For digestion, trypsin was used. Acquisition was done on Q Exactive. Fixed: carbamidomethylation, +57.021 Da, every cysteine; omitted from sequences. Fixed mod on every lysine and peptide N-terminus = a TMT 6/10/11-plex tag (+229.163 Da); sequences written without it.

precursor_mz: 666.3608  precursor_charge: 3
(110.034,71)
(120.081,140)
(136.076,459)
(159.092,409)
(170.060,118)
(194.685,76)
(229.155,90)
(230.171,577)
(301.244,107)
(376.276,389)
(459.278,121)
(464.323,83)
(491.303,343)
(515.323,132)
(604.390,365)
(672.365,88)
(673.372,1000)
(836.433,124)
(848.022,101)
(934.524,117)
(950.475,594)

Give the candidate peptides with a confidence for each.
* AGTVDYNISGWLDK - almost certain

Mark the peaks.
y1 376.28; y2 491.30; y3 604.39; y6 934.52; b3 459.28; b5 673.37; b6 836.43; b7 950.48; Imm-Y 136.08; Imm-W 159.09; cleaved tag 230.17

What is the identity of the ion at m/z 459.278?
Identity of m/z 459.278: b3 - the first 3 residues (AGT), charge 1+.

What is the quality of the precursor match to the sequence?
Taking 666.3630 as the calculated m/z, the error equals -3.3 ppm.